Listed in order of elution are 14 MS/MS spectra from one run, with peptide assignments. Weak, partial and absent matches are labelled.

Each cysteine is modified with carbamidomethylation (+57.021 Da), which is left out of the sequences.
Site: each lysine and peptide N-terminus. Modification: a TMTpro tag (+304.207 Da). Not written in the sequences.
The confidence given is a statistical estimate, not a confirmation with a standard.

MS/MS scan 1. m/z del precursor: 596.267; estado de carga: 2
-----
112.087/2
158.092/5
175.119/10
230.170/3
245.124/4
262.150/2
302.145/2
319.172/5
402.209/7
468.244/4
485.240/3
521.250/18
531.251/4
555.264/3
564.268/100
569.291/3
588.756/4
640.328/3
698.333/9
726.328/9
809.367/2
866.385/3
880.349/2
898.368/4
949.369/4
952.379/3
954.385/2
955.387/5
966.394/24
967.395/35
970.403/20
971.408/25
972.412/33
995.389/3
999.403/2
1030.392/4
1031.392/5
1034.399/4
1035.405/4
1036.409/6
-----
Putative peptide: M[+31.9898]EEM[+15.9949]GSR - possible
Interpreted peaks:
-----
112.087/2 <immonium R-NH3>
158.092/5 <y1-NH3>
175.119/10 <y1>
230.170/3 <none>
245.124/4 <y2-NH3>
262.150/2 <y2>
302.145/2 <y3-NH3>
319.172/5 <y3>
402.209/7 <y4-CH4SO>
468.244/4 <b1>
485.240/3 <none>
521.250/18 <none>
531.251/4 <y5-CH4SO>
555.264/3 <none>
564.268/100 <p-CH4SO++>
569.291/3 <a2>
588.756/4 <none>
640.328/3 <none>
698.333/9 <a3>
726.328/9 <b3>
809.367/2 <b4-CH4SO>
866.385/3 <b5-CH4SO>
880.349/2 <none>
898.368/4 <none>
949.369/4 <none>
952.379/3 <none>
954.385/2 <none>
955.387/5 <none>
966.394/24 <none>
967.395/35 <none>
970.403/20 <none>
971.408/25 <none>
972.412/33 <none>
995.389/3 <none>
999.403/2 <b6-H2O>
1030.392/4 <none>
1031.392/5 <none>
1034.399/4 <none>
1035.405/4 <none>
1036.409/6 <none>
-----

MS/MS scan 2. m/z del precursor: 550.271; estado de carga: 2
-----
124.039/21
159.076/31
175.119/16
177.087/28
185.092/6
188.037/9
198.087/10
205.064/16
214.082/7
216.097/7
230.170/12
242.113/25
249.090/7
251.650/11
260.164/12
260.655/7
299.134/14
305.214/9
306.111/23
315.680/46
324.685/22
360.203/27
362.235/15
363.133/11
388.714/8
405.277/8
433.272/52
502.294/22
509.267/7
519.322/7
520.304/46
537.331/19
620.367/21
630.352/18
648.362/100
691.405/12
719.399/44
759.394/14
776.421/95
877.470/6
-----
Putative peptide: GASQAGM[+15.9949]TG - confident
Monoisotopic mass: 1098.5300 Da
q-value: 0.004
Interpreted peaks:
-----
124.039/21 <none>
159.076/31 <y2-H2O>
175.119/16 <none>
177.087/28 <y2>
185.092/6 <none>
188.037/9 <none>
198.087/10 <int SQ-H2O>
205.064/16 <int GM[+15.9949]>
214.082/7 <none>
216.097/7 <int SQ>
230.170/12 <none>
242.113/25 <none>
249.090/7 <int M[+15.9949]T>
251.650/11 <none>
260.164/12 <none>
260.655/7 <none>
299.134/14 <none>
305.214/9 <whole tag>
306.111/23 <y3-H2O>
315.680/46 <none>
324.685/22 <none>
360.203/27 <none>
362.235/15 <b1>
363.133/11 <y4-H2O>
388.714/8 <none>
405.277/8 <a2>
433.272/52 <b2>
502.294/22 <b3-H2O>
509.267/7 <none>
519.322/7 <none>
520.304/46 <b3>
537.331/19 <none>
620.367/21 <a4>
630.352/18 <b4-H2O>
648.362/100 <b4>
691.405/12 <a5>
719.399/44 <b5>
759.394/14 <b6-NH3>
776.421/95 <b6>
877.470/6 <none>
-----

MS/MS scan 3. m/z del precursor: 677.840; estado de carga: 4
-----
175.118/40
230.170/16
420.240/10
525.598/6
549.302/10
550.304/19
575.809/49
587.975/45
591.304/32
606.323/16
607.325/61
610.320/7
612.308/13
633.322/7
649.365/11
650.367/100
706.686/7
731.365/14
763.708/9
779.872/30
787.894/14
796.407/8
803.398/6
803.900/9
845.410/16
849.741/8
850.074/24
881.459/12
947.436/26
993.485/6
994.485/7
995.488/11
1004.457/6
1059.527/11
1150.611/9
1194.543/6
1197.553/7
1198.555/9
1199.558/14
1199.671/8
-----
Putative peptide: DGNPGSDGLP[+15.9949]GRDGSP[+15.9949]GGKGDR - possible
Interpreted peaks:
-----
175.118/40 <y1>
230.170/16 <none>
420.240/10 <b1>
525.598/6 <none>
549.302/10 <none>
550.304/19 <none>
575.809/49 <y9++>
587.975/45 <y15+++>
591.304/32 <b3>
606.323/16 <none>
607.325/61 <none>
610.320/7 <none>
612.308/13 <none>
633.322/7 <y10++>
649.365/11 <none>
650.367/100 <none>
706.686/7 <y19+++>
731.365/14 <y12-NH3++>
763.708/9 <y21+++>
779.872/30 <b13++>
787.894/14 <y13-NH3++>
796.407/8 <y13++>
803.398/6 <none>
803.900/9 <none>
845.410/16 <b21+++>
849.741/8 <none>
850.074/24 <none>
881.459/12 <y15++>
947.436/26 <b7>
993.485/6 <none>
994.485/7 <none>
995.488/11 <none>
1004.457/6 <b8>
1059.527/11 <y19++>
1150.611/9 <y9>
1194.543/6 <none>
1197.553/7 <none>
1198.555/9 <none>
1199.558/14 <none>
1199.671/8 <none>
-----

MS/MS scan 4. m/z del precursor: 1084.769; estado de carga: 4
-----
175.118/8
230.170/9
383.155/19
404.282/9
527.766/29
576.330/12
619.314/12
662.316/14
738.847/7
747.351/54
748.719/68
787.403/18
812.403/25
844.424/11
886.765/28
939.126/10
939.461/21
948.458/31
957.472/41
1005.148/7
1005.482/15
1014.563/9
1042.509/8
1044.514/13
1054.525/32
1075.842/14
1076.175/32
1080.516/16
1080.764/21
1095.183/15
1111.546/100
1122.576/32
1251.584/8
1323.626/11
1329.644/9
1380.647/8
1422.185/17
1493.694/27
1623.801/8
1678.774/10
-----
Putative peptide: no reliable match

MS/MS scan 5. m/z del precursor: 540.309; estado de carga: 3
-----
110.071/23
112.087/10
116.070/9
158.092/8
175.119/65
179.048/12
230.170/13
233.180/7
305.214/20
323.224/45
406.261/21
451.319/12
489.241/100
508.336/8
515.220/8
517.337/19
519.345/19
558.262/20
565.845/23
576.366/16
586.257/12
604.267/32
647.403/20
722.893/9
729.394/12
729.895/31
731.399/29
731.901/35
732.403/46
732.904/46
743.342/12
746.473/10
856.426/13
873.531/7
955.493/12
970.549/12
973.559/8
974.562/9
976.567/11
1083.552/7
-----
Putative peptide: TIQVLRDGQER - confident
Monoisotopic mass: 1617.9123 Da
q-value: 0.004
Protein match: Fibronectin (FN1, P02751)
Residues: 1152-1162
Interpreted peaks:
-----
110.071/23 <none>
112.087/10 <immonium R-NH3>
116.070/9 <none>
158.092/8 <y1-NH3>
175.119/65 <y1>
179.048/12 <none>
230.170/13 <none>
233.180/7 <none>
305.214/20 <whole tag>
323.224/45 <none>
406.261/21 <b1>
451.319/12 <none>
489.241/100 <y4>
508.336/8 <b6++>
515.220/8 <none>
517.337/19 <none>
519.345/19 <b2>
558.262/20 <none>
565.845/23 <b7++>
576.366/16 <none>
586.257/12 <y5-H2O>
604.267/32 <y5>
647.403/20 <b3>
722.893/9 <none>
729.394/12 <none>
729.895/31 <none>
731.399/29 <none>
731.901/35 <none>
732.403/46 <none>
732.904/46 <none>
743.342/12 <y6-NH3>
746.473/10 <b4>
856.426/13 <y7-NH3>
873.531/7 <none>
955.493/12 <y8-NH3>
970.549/12 <none>
973.559/8 <none>
974.562/9 <none>
976.567/11 <none>
1083.552/7 <y9-NH3>
-----

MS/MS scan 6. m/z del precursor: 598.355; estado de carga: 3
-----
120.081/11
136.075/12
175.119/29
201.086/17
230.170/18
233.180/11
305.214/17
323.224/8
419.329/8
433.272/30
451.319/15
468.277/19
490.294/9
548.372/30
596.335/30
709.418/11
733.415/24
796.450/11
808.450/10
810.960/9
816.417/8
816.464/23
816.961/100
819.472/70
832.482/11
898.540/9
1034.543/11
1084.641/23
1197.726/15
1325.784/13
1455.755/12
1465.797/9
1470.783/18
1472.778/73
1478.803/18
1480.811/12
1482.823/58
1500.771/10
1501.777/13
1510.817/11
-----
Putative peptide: unknown

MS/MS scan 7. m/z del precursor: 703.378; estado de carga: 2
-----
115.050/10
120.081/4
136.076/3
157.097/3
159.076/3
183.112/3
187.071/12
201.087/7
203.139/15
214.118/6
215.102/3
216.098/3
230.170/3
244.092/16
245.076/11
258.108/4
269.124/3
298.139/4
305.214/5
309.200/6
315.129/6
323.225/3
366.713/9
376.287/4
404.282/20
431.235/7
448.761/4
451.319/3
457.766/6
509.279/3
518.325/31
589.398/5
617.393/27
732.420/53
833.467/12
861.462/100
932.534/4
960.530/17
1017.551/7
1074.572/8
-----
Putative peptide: VNVDEVGGEAL - confident
Monoisotopic mass: 1404.7421 Da
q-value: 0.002
Protein match: Hemoglobin subunit beta (HBB, P68871)
Residues: 19-29
Interpreted peaks:
-----
115.050/10 <int GG>
120.081/4 <none>
136.076/3 <none>
157.097/3 <int VG>
159.076/3 <int GE-CO>
183.112/3 <none>
187.071/12 <int GE>
201.087/7 <int EA>
203.139/15 <y2>
214.118/6 <int NV>
215.102/3 <int VD>
216.098/3 <none>
230.170/3 <none>
244.092/16 <int GGE>
245.076/11 <int DE>
258.108/4 <int GEA>
269.124/3 <none>
298.139/4 <none>
305.214/5 <whole tag>
309.200/6 <none>
315.129/6 <int GGEA>
323.225/3 <none>
366.713/9 <none>
376.287/4 <a1>
404.282/20 <b1>
431.235/7 <none>
448.761/4 <none>
451.319/3 <none>
457.766/6 <none>
509.279/3 <none>
518.325/31 <b2>
589.398/5 <a3>
617.393/27 <b3>
732.420/53 <b4>
833.467/12 <a5>
861.462/100 <b5>
932.534/4 <a6>
960.530/17 <b6>
1017.551/7 <b7>
1074.572/8 <b8>
-----

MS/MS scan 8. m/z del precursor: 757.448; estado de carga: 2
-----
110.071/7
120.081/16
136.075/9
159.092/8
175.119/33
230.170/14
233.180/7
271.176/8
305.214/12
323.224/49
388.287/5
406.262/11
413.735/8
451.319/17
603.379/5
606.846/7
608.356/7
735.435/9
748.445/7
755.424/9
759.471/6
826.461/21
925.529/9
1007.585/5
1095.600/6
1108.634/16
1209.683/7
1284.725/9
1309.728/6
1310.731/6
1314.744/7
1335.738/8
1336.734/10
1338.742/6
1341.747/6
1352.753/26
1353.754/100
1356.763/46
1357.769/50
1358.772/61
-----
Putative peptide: TTTFAVTSILR - confident
Monoisotopic mass: 1512.8836 Da
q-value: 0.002
Protein match: Immunoglobulin heavy constant alpha 1 (IGHA1, P01876)
Residues: 289-299
Interpreted peaks:
-----
110.071/7 <none>
120.081/16 <immonium F>
136.075/9 <none>
159.092/8 <none>
175.119/33 <y1>
230.170/14 <none>
233.180/7 <none>
271.176/8 <y2-NH3>
305.214/12 <whole tag>
323.224/49 <none>
388.287/5 <none>
406.262/11 <b1>
413.735/8 <none>
451.319/17 <none>
603.379/5 <none>
606.846/7 <none>
608.356/7 <b3>
735.435/9 <none>
748.445/7 <p-H2O++>
755.424/9 <b4>
759.471/6 <y7>
826.461/21 <b5>
925.529/9 <b6>
1007.585/5 <y9>
1095.600/6 <b8-H2O>
1108.634/16 <y10>
1209.683/7 <none>
1284.725/9 <none>
1309.728/6 <none>
1310.731/6 <none>
1314.744/7 <none>
1335.738/8 <none>
1336.734/10 <none>
1338.742/6 <none>
1341.747/6 <none>
1352.753/26 <none>
1353.754/100 <none>
1356.763/46 <none>
1357.769/50 <none>
1358.772/61 <none>
-----

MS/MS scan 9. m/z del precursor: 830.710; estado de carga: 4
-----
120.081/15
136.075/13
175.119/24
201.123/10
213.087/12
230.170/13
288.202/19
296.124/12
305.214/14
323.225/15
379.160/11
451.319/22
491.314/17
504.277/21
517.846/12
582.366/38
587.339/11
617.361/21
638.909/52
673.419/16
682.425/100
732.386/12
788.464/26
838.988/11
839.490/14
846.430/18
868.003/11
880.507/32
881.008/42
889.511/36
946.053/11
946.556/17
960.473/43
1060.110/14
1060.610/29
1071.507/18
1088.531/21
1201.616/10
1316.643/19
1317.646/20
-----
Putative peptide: SVPKE[+14.0157]ISPDTTLLDLQNNDISELR - likely
Interpreted peaks:
-----
120.081/15 <none>
136.075/13 <none>
175.119/24 <y1>
201.123/10 <int IS>
213.087/12 <int PD>
230.170/13 <none>
288.202/19 <y2>
296.124/12 <none>
305.214/14 <whole tag>
323.225/15 <none>
379.160/11 <none>
451.319/22 <none>
491.314/17 <b2>
504.277/21 <y4>
517.846/12 <none>
582.366/38 <b5++>
587.339/11 <none>
617.361/21 <y5>
638.909/52 <b6++>
673.419/16 <b7-H2O++>
682.425/100 <b7++>
732.386/12 <y6>
788.464/26 <b9++>
838.988/11 <b10++>
839.490/14 <b10++ 13C>
846.430/18 <y7>
868.003/11 <none>
880.507/32 <b11-H2O++>
881.008/42 <b11-H2O++ 13C>
889.511/36 <b11++>
946.053/11 <b12++>
946.556/17 <b12++ 13C>
960.473/43 <y8>
1060.110/14 <b14++>
1060.610/29 <b14++ 13C>
1071.507/18 <y9-NH3>
1088.531/21 <y9>
1201.616/10 <y10>
1316.643/19 <y11>
1317.646/20 <y11 13C>
-----

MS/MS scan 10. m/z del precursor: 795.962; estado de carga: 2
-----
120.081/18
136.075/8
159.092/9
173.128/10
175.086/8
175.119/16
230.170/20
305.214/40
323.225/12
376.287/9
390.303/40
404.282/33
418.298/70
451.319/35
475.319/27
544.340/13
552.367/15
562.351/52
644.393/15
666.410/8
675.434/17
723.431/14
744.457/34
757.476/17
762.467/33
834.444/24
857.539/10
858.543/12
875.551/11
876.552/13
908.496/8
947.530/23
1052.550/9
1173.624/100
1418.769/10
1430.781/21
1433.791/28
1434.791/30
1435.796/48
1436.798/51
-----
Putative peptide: LPQ[+0.9840]LPITNFSR - possible
Interpreted peaks:
-----
120.081/18 <immonium F>
136.075/8 <none>
159.092/9 <none>
173.128/10 <none>
175.086/8 <none>
175.119/16 <y1>
230.170/20 <none>
305.214/40 <whole tag>
323.225/12 <none>
376.287/9 <none>
390.303/40 <a1>
404.282/33 <none>
418.298/70 <b1>
451.319/35 <none>
475.319/27 <none>
544.340/13 <none>
552.367/15 <none>
562.351/52 <none>
644.393/15 <b3>
666.410/8 <none>
675.434/17 <none>
723.431/14 <none>
744.457/34 <none>
757.476/17 <b4>
762.467/33 <none>
834.444/24 <y7>
857.539/10 <none>
858.543/12 <none>
875.551/11 <none>
876.552/13 <none>
908.496/8 <none>
947.530/23 <y8>
1052.550/9 <none>
1173.624/100 <y10>
1418.769/10 <none>
1430.781/21 <none>
1433.791/28 <none>
1434.791/30 <none>
1435.796/48 <none>
1436.798/51 <none>
-----

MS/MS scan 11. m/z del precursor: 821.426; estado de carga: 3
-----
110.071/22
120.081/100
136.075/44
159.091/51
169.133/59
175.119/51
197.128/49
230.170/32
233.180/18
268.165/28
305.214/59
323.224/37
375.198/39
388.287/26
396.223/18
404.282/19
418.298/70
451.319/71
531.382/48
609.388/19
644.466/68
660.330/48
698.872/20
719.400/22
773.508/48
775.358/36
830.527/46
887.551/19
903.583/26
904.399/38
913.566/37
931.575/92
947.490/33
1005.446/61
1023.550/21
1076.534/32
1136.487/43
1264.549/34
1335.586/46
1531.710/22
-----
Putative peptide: ILLQ[+0.9840]GTPVAQMTEDAVDAER - confident
Monoisotopic mass: 2461.2695 Da
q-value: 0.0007
Protein match: Complement C3 (C3, P01024)
Residues: 980-999
Interpreted peaks:
-----
110.071/22 <none>
120.081/100 <none>
136.075/44 <none>
159.091/51 <none>
169.133/59 <int PV-CO>
175.119/51 <y1>
197.128/49 <int PV>
230.170/32 <none>
233.180/18 <none>
268.165/28 <int PVA>
305.214/59 <whole tag>
323.224/37 <none>
375.198/39 <y3>
388.287/26 <none>
396.223/18 <int PVAQ>
404.282/19 <none>
418.298/70 <b1>
451.319/71 <none>
531.382/48 <b2>
609.388/19 <none>
644.466/68 <b3>
660.330/48 <y6>
698.872/20 <none>
719.400/22 <none>
773.508/48 <b4>
775.358/36 <y7>
830.527/46 <b5>
887.551/19 <none>
903.583/26 <a6>
904.399/38 <y8>
913.566/37 <b6-H2O>
931.575/92 <b6>
947.490/33 <none>
1005.446/61 <y9>
1023.550/21 <none>
1076.534/32 <none>
1136.487/43 <y10>
1264.549/34 <y11>
1335.586/46 <y12>
1531.710/22 <y14>
-----

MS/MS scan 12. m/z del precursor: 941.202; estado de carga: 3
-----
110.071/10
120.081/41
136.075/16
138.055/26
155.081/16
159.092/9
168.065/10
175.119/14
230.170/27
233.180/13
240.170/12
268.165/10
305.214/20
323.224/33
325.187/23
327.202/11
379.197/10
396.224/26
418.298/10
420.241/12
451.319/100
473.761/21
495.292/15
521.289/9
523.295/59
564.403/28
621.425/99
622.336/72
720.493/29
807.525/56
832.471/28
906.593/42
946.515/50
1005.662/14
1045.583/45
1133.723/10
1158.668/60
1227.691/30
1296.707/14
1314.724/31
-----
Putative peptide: DTTPLNVLCSP[+15.9949]GIQVVSVGIK - likely
Interpreted peaks:
-----
110.071/10 <none>
120.081/41 <none>
136.075/16 <none>
138.055/26 <none>
155.081/16 <none>
159.092/9 <none>
168.065/10 <none>
175.119/14 <none>
230.170/27 <none>
233.180/13 <none>
240.170/12 <none>
268.165/10 <none>
305.214/20 <whole tag>
323.224/33 <none>
325.187/23 <int PLN>
327.202/11 <int LNV>
379.197/10 <none>
396.224/26 <none>
418.298/10 <none>
420.241/12 <b1>
451.319/100 <y1>
473.761/21 <none>
495.292/15 <none>
521.289/9 <b2>
523.295/59 <none>
564.403/28 <y2>
621.425/99 <y3>
622.336/72 <b3>
720.493/29 <y4>
807.525/56 <y5>
832.471/28 <b5>
906.593/42 <y6>
946.515/50 <b6>
1005.662/14 <y7>
1045.583/45 <b7>
1133.723/10 <y8>
1158.668/60 <b8>
1227.691/30 <none>
1296.707/14 <none>
1314.724/31 <none>
-----

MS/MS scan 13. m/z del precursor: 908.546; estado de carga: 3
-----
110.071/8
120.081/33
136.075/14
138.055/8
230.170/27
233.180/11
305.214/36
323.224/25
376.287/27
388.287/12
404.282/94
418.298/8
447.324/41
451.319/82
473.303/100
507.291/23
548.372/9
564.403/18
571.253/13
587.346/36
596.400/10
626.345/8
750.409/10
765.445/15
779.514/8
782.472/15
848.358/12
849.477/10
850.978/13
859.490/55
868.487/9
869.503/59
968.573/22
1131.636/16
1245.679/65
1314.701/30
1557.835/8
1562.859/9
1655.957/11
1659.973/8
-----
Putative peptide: VLEKLPGLVFLYM[+31.9898]EK - possible
Interpreted peaks:
-----
110.071/8 <none>
120.081/33 <immonium F>
136.075/14 <immonium Y>
138.055/8 <none>
230.170/27 <none>
233.180/11 <none>
305.214/36 <whole tag>
323.224/25 <none>
376.287/27 <a1>
388.287/12 <none>
404.282/94 <b1>
418.298/8 <none>
447.324/41 <none>
451.319/82 <y1>
473.303/100 <none>
507.291/23 <none>
548.372/9 <none>
564.403/18 <none>
571.253/13 <none>
587.346/36 <none>
596.400/10 <b5++>
626.345/8 <none>
750.409/10 <none>
765.445/15 <none>
779.514/8 <b9++>
782.472/15 <none>
848.358/12 <none>
849.477/10 <none>
850.978/13 <none>
859.490/55 <none>
868.487/9 <none>
869.503/59 <none>
968.573/22 <none>
1131.636/16 <none>
1245.679/65 <none>
1314.701/30 <none>
1557.835/8 <none>
1562.859/9 <none>
1655.957/11 <none>
1659.973/8 <none>
-----

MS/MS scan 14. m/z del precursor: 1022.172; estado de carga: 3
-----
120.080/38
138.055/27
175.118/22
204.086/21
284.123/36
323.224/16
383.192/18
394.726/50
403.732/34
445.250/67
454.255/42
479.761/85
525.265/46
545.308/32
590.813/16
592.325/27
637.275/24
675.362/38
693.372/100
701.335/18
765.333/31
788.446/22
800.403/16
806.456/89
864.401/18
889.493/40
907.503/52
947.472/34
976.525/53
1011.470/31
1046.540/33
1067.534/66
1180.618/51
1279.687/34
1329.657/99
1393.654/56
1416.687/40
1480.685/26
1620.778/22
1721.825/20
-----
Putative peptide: ESATITCLVTGFSPADVFVQWM[+15.9949]Q[+0.9840]R - likely; ESATITCLVTGFSPADVFVQW[+15.9949]MQ[+0.9840]R - unlikely
Too few site-determining ions to place the modification firmly.
Interpreted peaks (top candidate):
-----
120.080/38 <immonium F>
138.055/27 <none>
175.118/22 <y1>
204.086/21 <none>
284.123/36 <int PAD>
323.224/16 <none>
383.192/18 <int PADV>
394.726/50 <none>
403.732/34 <none>
445.250/67 <none>
454.255/42 <none>
479.761/85 <none>
525.265/46 <none>
545.308/32 <none>
590.813/16 <none>
592.325/27 <b3>
637.275/24 <y4>
675.362/38 <b4-H2O>
693.372/100 <b4>
701.335/18 <y5-CH4SO>
765.333/31 <y5>
788.446/22 <b5-H2O>
800.403/16 <y6-CH4SO>
806.456/89 <b5>
864.401/18 <y6>
889.493/40 <b6-H2O>
907.503/52 <b6>
947.472/34 <y7-CH4SO>
976.525/53 <none>
1011.470/31 <y7>
1046.540/33 <y8-CH4SO>
1067.534/66 <b7>
1180.618/51 <b8>
1279.687/34 <b9>
1329.657/99 <y11-CH4SO>
1393.654/56 <y11>
1416.687/40 <y12-CH4SO>
1480.685/26 <y12>
1620.778/22 <y14-CH4SO>
1721.825/20 <y15-CH4SO>
-----

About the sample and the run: The sample comes from Homo sapiens. The peptides result from digestion with trypsin. Instrument: Orbitrap Exploris 480, HCD.